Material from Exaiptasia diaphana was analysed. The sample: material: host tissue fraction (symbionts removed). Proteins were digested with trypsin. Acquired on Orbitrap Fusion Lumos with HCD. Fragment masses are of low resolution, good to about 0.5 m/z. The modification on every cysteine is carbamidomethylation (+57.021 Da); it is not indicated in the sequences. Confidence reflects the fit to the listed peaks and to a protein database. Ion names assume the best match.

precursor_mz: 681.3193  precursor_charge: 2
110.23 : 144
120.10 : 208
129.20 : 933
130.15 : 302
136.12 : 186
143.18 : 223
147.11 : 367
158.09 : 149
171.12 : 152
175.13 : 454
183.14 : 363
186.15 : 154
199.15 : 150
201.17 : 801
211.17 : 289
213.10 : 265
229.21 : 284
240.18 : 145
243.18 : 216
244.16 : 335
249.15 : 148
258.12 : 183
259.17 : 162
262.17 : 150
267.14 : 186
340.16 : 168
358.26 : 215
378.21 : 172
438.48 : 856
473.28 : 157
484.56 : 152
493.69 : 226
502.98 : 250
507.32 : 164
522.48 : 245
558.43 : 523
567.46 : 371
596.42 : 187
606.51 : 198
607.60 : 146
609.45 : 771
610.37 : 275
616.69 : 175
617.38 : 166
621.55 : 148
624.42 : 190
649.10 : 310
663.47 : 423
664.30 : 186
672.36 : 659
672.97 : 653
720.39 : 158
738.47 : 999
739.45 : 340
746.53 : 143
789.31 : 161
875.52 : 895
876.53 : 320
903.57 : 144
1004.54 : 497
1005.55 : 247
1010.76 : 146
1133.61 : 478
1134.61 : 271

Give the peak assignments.
110.23 (imm(H)); 120.10 (imm(F)); 175.13 (y1); 201.17 (a2); 211.17 (b2-H2O); 229.21 (b2); 340.16 (b3-H2O); 358.26 (b3); 438.48 (y7++); 502.98 (y8++); 522.48 (y4); 567.46 (y9++); 609.45 (y5); 610.37 (y5 isotope); 624.42 (b5); 672.36 (parent-H2O++); 720.39 (y6-H2O); 738.47 (y6); 739.45 (y6 isotope); 875.52 (y7); 876.53 (y7 isotope); 1004.54 (y8); 1005.55 (y8 isotope); 1133.61 (y9); 1134.61 (y9 isotope)

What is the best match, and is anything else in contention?
EVEEHESSLFR
Confidence: 99%
Other candidates: n/a

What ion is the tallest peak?
m/z 738.47 = y6; the last 6 residues (ESSLFR), charge 1+.

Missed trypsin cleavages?
No, none.

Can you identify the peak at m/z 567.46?
It is y9++ at m/z 567.46: the last 9 residues (EEHESSLFR), charge 2+.